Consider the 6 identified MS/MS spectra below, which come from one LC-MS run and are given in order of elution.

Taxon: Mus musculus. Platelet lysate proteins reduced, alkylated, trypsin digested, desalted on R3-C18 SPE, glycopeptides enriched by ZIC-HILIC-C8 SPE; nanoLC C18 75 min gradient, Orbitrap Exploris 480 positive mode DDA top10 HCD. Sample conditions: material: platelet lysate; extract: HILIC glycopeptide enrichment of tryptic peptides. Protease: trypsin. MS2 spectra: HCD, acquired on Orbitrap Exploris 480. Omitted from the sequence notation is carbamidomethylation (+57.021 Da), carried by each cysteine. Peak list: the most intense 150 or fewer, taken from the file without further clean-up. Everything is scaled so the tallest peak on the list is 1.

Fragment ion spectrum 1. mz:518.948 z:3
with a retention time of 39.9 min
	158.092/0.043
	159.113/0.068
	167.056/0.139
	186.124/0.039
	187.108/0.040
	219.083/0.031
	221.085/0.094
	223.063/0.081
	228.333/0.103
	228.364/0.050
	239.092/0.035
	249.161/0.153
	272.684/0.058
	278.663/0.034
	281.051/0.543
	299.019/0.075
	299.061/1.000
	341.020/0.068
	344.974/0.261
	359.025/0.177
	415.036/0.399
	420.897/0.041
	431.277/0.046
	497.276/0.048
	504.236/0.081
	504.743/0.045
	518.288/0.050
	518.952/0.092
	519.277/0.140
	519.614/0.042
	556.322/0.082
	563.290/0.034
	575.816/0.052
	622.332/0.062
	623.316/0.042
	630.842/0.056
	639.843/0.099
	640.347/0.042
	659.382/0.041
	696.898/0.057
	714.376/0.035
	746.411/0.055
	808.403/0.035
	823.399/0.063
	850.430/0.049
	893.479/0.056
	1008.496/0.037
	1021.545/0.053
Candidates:
- YLEKQFSDLKQR | 90%
Order taken from the database: Y1-L2, E3-K4, K10-R12
Interpreted peaks: {"158.092": "y1-17", "249.161": "a2", "272.684": "y4^2+", "431.277": "y3", "630.842": "y10-18^2+", "639.843": "y10^2+", "640.347": "y10^2+ iso1", "659.382": "y5", "746.411": "y6", "893.479": "y7", "1021.545": "y8"}

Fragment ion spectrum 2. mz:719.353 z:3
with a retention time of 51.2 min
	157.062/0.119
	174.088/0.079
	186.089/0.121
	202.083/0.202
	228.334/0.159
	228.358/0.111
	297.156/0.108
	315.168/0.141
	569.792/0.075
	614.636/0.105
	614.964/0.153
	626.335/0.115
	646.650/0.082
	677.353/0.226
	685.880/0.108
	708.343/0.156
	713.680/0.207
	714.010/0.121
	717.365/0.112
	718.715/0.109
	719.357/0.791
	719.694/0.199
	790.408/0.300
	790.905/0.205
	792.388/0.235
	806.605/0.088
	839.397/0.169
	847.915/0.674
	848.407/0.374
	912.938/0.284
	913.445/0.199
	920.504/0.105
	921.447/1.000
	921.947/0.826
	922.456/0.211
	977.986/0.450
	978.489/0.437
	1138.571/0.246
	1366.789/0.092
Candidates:
- NSLFDFQRNNKDSNSLTR | 90%
Order taken from the database: N1-S2, F6-K11, S13-R18
Interpreted peaks: {"174.088": "a2", "202.083": "b2", "297.156": "b3-18", "315.168": "b3", "614.636": "y15^3+", "677.353": "y6", "708.343": "y12-17^2+", "713.680": "precursor-17^3+", "714.010": "precursor-17^3+ iso1", "719.357": "precursor^3+", "719.694": "precursor^3+ iso1", "790.408": "y13^2+", "790.905": "y13^2+ iso1", "792.388": "y7", "839.397": "y14-17^2+", "847.915": "y14^2+", "912.938": "y15-17^2+", "913.445": "y15-17^2+ iso1", "921.447": "y15^2+", "921.947": "y15^2+ iso1", "922.456": "y15^2+ iso2", "977.986": "y16^2+", "978.489": "y16^2+ iso1"}

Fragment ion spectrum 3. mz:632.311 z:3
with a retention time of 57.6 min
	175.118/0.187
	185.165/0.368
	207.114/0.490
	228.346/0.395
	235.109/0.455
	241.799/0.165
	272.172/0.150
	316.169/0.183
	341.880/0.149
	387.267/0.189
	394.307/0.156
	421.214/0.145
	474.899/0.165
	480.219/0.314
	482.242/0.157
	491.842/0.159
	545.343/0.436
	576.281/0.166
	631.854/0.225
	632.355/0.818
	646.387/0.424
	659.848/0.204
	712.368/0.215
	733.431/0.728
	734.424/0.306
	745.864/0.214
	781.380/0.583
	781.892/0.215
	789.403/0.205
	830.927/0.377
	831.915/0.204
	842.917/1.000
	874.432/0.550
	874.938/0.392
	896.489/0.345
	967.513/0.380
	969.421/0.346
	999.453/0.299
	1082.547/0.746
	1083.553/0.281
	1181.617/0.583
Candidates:
- FSVADGHVDAYSTSAVLR | 90%
Order taken from the database: D5-G6, S14-A15, V16-L17
Interpreted peaks: {"175.118": "y1", "207.114": "a2", "235.109": "b2", "316.169": "b3-18", "387.267": "y3", "545.343": "y5", "646.387": "y6", "659.848": "y12^2+", "733.431": "y7", "745.864": "y14^2+", "781.380": "y15^2+", "830.927": "y16^2+", "874.432": "y17^2+", "874.938": "y17^2+ iso1", "896.489": "y8", "967.513": "y9", "999.453": "b10", "1082.547": "y10", "1083.553": "y10 iso1", "1181.617": "y11"}

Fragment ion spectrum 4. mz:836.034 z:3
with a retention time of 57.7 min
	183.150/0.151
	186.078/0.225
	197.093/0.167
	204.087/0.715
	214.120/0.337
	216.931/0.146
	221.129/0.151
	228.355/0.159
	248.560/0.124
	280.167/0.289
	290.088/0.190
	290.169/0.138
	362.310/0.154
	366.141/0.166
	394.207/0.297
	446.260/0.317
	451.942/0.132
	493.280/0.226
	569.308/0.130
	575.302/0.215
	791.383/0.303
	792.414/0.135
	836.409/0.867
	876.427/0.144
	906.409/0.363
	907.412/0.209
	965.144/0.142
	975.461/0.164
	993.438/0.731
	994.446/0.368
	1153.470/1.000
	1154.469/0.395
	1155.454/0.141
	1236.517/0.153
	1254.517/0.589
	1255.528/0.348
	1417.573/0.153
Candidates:
- VNPTVTFSENYTCSDSEEGLEK | 90%
Order taken from the database: V1-N2, P3-E9, S16-E17, G19-K22
Interpreted peaks: {"197.093": "b2-17", "214.120": "b2", "394.207": "b4-18", "446.260": "y4", "493.280": "b5-18", "575.302": "y5", "791.383": "y7", "906.409": "y8", "907.412": "y8 iso1", "975.461": "b9", "993.438": "y9", "994.446": "y9 iso1", "1153.470": "y10", "1154.469": "y10 iso1", "1236.517": "y11-18", "1254.517": "y11", "1255.528": "y11 iso1", "1417.573": "y12"}

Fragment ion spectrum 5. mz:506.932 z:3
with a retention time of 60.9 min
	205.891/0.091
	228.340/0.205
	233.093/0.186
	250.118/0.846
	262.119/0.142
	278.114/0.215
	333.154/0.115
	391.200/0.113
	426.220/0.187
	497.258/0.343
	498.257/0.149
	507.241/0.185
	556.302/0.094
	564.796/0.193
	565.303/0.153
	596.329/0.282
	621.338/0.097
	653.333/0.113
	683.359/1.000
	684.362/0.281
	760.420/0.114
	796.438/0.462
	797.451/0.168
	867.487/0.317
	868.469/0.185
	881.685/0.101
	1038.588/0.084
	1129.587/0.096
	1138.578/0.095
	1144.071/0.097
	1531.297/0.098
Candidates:
- NYLGGFALSVAHNR | 99%
Order taken from the database: N1-Y2, G4-F6, H12-R14
Interpreted peaks: {"250.118": "a2", "262.119": "int GGF", "278.114": "b2", "333.154": "int GGFA", "391.200": "b3", "426.220": "y3", "497.258": "y4", "498.257": "y4 iso1", "564.796": "y11^2+", "565.303": "y11^2+ iso1", "596.329": "y5", "621.338": "y12^2+", "683.359": "y6", "684.362": "y6 iso1", "796.438": "y7", "867.487": "y8"}

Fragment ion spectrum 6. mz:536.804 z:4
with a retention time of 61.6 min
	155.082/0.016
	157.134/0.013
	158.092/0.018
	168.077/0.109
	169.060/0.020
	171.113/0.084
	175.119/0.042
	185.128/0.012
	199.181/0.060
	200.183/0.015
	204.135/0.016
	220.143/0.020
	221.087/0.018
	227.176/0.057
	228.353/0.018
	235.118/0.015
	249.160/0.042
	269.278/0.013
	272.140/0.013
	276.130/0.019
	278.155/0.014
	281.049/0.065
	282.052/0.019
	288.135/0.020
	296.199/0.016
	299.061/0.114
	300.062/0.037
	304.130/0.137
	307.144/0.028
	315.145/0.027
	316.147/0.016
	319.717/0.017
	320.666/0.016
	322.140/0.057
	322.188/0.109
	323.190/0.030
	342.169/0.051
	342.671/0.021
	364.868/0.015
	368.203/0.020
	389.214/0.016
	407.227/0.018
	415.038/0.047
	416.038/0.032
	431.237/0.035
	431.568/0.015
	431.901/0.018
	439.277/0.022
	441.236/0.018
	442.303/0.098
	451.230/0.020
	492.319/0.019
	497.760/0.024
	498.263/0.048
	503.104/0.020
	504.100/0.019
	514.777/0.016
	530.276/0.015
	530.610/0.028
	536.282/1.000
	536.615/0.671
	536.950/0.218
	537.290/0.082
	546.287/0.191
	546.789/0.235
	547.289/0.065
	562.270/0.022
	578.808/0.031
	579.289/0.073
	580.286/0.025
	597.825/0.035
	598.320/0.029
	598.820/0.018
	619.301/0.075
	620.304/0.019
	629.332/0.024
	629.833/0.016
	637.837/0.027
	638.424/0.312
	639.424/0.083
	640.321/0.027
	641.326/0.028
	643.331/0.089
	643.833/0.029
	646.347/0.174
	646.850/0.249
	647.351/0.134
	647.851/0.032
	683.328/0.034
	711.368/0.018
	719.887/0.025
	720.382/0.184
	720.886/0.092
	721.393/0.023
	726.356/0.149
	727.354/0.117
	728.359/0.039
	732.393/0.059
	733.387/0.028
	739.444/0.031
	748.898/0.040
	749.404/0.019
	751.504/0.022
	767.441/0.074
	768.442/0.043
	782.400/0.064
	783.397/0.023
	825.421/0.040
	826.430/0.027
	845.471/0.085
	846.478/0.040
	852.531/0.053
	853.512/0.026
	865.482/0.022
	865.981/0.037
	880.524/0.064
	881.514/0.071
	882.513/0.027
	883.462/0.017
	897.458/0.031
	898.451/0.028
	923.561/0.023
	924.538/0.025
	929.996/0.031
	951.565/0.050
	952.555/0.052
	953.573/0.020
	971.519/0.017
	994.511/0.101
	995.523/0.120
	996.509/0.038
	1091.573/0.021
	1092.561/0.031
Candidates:
- LINRLLEISPFMLSGRER | 90%
Order taken from the database: N3-R4, I8-S9, F11-E17
Interpreted peaks: {"158.092": "y1-17", "175.119": "y1", "199.181": "a2", "200.183": "a2 iso1", "227.176": "b2", "249.160": "b4^2+", "498.263": "y8^2+", "546.789": "y9^2+", "547.289": "y9^2+ iso1", "637.837": "y11-18^2+", "646.850": "y11^2+", "647.351": "y11^2+ iso1", "647.851": "y11^2+ iso2", "711.368": "y12^2+", "852.531": "b7", "995.523": "y8", "1092.561": "y9"}
Apparently also in the isolation window: VALEGLRPTIPPGISPHVCK (4+), giving b2 171.113, y2 307.144, y6 727.354, b7 739.444, y9 994.511, y10 1091.573